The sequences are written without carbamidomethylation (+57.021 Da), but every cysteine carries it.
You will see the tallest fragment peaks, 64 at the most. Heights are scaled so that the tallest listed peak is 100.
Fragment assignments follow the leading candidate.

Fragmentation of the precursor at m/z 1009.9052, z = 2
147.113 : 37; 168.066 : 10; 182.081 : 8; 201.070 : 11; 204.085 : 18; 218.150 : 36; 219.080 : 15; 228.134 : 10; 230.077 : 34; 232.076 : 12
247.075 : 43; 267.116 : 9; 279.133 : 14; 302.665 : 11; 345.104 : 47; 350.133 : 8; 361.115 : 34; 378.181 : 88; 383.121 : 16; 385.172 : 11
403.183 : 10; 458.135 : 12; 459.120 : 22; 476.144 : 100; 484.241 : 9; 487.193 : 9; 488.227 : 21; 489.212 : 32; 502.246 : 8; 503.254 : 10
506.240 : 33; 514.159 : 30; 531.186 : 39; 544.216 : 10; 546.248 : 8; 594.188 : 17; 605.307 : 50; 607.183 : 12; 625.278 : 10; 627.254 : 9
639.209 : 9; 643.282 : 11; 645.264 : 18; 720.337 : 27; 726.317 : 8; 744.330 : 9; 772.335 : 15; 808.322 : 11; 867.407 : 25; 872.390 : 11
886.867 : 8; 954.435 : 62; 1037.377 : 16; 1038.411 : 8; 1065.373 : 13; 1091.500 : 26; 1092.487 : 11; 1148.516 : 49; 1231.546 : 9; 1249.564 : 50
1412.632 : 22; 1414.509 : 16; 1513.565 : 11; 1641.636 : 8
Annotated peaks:
| m/z | ion |
|---|---|
| 147.113 | y1 +K |
| 218.150 | y2 +A |
| 378.181 | y3 +C |
| 506.240 | y4 +Q |
| 605.307 | y5 +V |
| 720.337 | y6 +D |
| 867.407 | y7 +F |
| 954.435 | y8 +S |
| 1091.500 | y9 +H |
| 546.248 | y9²⁺ |
| 1148.516 | y10 +G |
| 1249.564 | y11 +T |
| 625.278 | y11²⁺ |
| 1412.632 | y12 +Y |
| 772.335 | y13²⁺ +M |
| 886.867 | y15²⁺ +ND |
| 247.075 | b2 +MD |
| 361.115 | b3 +N |
| 476.144 | b4 +D |
| 607.183 | b5 +M |
| 1065.373 | b9 |
| 1414.509 | b12 +SFD |
| 1513.565 | b13 +V |
| 1641.636 | b14 +Q |
| 488.227 | y4-H2O |
| 489.212 | y4-NH3 |
| 1231.546 | y11-H2O |
| 458.135 | b4-H2O |
| 459.120 | b4-NH3 |
| 219.080 | a2 |
| 1037.377 | a9 |
| 228.134 | internal-VQ |
| 230.077 | internal-DN |
| 232.076 | internal-CA |
| 345.104 | internal-DND |
| 350.133 | internal-SFD |
| 487.193 | internal-HSFD |
Likeliest peptide: MDNDMYTGHSFDVQCAK
Confidence in the match: 99%
Modifications: only the fixed ones; Molecular formula: C83H123N23O30S3; Calculated monoisotopic mass: 2017.7968 Da; Error: -0.5 ppm; Backbone bonds with an ion: 15 of 16; Organism: Echinococcus multilocularis

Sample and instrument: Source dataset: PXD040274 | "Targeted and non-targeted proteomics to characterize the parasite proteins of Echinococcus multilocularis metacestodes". The biological source of the sample is Echinococcus multilocularis. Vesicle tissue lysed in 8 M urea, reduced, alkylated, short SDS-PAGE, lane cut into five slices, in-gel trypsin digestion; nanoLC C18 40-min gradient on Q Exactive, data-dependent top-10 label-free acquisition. Recorded for this sample: material: metacestode vesicle tissue; method: nanoLC C18, Q Exactive, data-dependent label-free. The protease used was trypsin. Frag. method: HCD.